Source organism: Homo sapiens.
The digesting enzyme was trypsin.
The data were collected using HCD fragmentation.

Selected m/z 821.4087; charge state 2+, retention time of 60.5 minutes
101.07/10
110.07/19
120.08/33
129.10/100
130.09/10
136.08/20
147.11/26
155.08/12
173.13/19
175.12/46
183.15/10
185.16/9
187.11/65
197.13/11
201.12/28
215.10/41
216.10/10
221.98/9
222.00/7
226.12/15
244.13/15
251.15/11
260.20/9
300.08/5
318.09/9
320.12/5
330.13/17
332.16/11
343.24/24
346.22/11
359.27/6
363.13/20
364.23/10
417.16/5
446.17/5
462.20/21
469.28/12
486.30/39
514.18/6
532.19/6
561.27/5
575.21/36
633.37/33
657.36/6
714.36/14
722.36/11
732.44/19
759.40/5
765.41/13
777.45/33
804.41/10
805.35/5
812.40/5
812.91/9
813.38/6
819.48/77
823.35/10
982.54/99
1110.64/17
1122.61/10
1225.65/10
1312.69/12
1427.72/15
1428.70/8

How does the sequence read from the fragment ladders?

The precursor appears at m/z 821.4087 with charge 2+; its neutral mass is 1640.803 Da.

Starting from water plus a proton (19.018), the y series reads from the C-terminus:
y1 175.12: +156.10 = R
y? 486.30: +311.18 = a stretch of undetermined residues
y? 633.37: +147.07 = F
y? 732.44: +99.07 = V
y? 819.48: +87.04 = S
y? 982.54: +163.06 = Y
y? 1110.64: +128.10 = K
y? 1225.65: +115.01 = D
y? 1312.69: +87.04 = S
y? 1427.72: +115.03 = D
Mass difference, last y ion to MH+: 214.09 = a gap consistent with D + V

From a start of one proton (1.007), the b ions read from the N-terminal end:
b2 215.10: +214.09 = a gap consistent with D + V
b3 330.13: +115.03 = D
b4 417.16: +87.03 = S
b5 532.19: +115.03 = D
b7 823.35: +291.16 = a gap consistent with K + Y

Combined: [214.09 Da]DSDKYSVF[311.18 Da]R. These steps give only the mass of each gap.

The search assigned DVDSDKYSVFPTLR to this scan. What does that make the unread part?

- DV: calculated 214.095, observed 214.09
- PTL: calculated 311.185, observed 311.18
Whole peptide: calculated 1640.805 Da, measured 1640.803.

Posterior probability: 99%
Peak labels: 120.08 imm(F), 136.08 imm(Y), 175.12 y(1), 187.11 a(2), 215.10 b(2), 244.13 int. DK, 300.08 int. DSD-H2O, 318.09 int. DSD, 330.13 b(3), 417.16 b(4), 469.28 y(4)-NH3, 486.30 y(4), 514.18 b(5)-H2O, 532.19 b(5), 633.37 y(5), 714.36 y(12)(2+), 732.44 y(6), 812.40 precursor-H2O(2+), 812.91 precursor-NH3(2+), 819.48 y(7), 823.35 b(7), 982.54 y(8), 1110.64 y(9), 1225.65 y(10), 1312.69 y(11), 1427.72 y(12)